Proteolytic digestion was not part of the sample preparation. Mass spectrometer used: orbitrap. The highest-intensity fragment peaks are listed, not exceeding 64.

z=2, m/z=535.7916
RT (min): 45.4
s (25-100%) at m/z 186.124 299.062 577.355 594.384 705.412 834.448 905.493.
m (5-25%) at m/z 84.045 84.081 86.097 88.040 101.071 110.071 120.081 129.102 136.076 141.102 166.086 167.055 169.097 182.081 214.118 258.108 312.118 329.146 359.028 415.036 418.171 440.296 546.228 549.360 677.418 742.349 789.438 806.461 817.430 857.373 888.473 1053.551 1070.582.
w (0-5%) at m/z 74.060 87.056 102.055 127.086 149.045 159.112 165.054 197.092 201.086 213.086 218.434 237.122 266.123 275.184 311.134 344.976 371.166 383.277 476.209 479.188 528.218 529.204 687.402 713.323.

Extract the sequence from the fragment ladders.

Precursor record: m/z 535.7916 | charge 2+ | neutral mass 1069.569 Da.

b ladder from the N-terminus, baseline proton = 1.007:
b? 383.277: +382.270 = a stretch of undetermined residues
b? 440.296: +57.019 = G
b? 577.355: +137.059 = H
b? 705.412: +128.057 = Q
b? 834.448: +129.036 = E
b? 905.493: +71.045 = A
From: last b ion; to: whole peptide (MH+ - H2O); difference: 147.07 = F

What the steps support is <gap 382.270>GHQEAF; they leave the rest open.

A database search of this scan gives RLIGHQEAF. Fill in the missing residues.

RLI weighs 382.269, for the gap of 382.270.
The whole peptide comes to 1069.567 Da, against 1069.569 measured.

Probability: 0.99
Peak annotations:
m/z 84.05: imm(E-H2O)
m/z 86.10: imm(L/I)
m/z 101.07: imm(Q)
m/z 102.06: imm(E)
m/z 110.07: imm(H)
m/z 120.08: imm(F)
m/z 166.09: y1+
m/z 201.09: EA internal
m/z 237.12: y2+
m/z 258.11: QE internal
m/z 266.12: HQ internal
m/z 311.13: QEA-H2O internal
m/z 329.15: QEA internal
m/z 383.28: b3+
m/z 440.30: b4+
m/z 476.21: y4-H2O+
m/z 549.36: a5+
m/z 577.36: b5+
m/z 677.42: a6+
m/z 687.40: b6-H2O+
m/z 705.41: b6+
m/z 806.46: a7+
m/z 817.43: b7-NH3+
m/z 834.45: b7+
m/z 888.47: b8-NH3+
m/z 905.49: b8+